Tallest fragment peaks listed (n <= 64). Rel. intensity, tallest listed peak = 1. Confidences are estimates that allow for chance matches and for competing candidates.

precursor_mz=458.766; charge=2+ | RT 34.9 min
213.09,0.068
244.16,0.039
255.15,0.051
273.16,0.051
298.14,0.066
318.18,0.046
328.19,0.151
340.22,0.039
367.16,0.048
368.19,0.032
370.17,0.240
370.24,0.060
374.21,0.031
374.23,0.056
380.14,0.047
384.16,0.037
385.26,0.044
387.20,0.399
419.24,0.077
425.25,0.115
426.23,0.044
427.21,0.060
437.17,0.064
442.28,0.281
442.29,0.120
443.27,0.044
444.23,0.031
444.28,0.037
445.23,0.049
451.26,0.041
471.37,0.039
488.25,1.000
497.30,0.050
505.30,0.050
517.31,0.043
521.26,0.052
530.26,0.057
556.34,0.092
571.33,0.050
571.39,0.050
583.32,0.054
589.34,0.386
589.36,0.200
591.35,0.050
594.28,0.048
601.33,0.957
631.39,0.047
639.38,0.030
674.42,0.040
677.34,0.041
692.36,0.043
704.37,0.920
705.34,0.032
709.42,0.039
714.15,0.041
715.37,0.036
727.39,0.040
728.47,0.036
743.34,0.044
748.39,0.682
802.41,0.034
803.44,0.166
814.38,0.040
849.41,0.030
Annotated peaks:
442.28  y4
589.34  y5
704.37  y6
803.44  y7
328.19  b3
425.25  y4-NH3
Call: LVDFPAVR
Match confidence: 99%
Alternatives: none close
PTMs: none
Chemical formula: C43H69N11O11
Calculated monoisotopic mass: 915.5178 Da
Share of listed intensity explained: 25%
Backbone bonds with an ion: 4 of 7
Species: Caulobacter vibrioides
Measured neutral mass: 915.517 Da
Residues whose order the peaks leave open: P5-R8

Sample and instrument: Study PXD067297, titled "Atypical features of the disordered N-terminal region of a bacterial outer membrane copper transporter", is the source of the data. The sample material stems from Caulobacter vibrioides NA1000. Recorded for this sample: strain: NA1000; medium: PYE. The enzyme used for digestion was trypsin. The mass spectrometer was timsTOF Pro.